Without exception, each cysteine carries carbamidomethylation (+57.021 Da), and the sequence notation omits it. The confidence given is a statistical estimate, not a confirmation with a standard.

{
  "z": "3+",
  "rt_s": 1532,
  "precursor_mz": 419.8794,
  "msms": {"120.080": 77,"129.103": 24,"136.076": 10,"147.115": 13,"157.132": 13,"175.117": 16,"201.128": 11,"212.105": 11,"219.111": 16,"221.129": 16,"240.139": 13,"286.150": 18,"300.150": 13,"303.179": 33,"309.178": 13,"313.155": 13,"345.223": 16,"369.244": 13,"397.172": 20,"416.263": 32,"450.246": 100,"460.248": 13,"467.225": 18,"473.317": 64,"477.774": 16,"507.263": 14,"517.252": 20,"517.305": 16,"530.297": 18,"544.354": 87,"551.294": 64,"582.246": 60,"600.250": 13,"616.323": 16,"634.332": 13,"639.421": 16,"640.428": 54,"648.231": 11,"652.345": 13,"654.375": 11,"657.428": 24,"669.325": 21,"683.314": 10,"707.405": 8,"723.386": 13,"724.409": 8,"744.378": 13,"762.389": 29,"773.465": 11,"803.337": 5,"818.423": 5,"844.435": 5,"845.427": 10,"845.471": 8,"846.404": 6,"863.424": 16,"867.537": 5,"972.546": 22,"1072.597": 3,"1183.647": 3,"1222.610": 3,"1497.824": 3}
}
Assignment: FASATGATTFAGR
Probability correct: 0.99
Monoisotopic mass: 1256.6149 Da
Precursor mass error: +1.1 ppm
Backbone bonds with an ion: 7 of 12
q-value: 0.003
Order not fixed by the main ion series: F1-A2, S3-G6, A11-G12
Assignments: 175.117 (y1), 303.179 (y3), 450.246 (y4), 551.294 (y5), 652.345 (y6), 723.386 (y7), 219.111 (b2), 286.150 (y3-NH3), 634.332 (y6-H2O), 762.389 (y8-H2O), 863.424 (y9-H2O), 120.080 (Imm-F)

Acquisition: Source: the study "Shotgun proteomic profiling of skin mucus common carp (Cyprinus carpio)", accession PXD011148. The sample was sourced from Cyprinus carpio. Sample conditions: material: skin mucus; treatment: Ichthyophthirius multifiliis exposure by cohabitation; time: 1 day post-exposure; group: exposed 1 day. Proteins were proteolysed with trypsin. The spectra were recorded on TripleTOF 5600.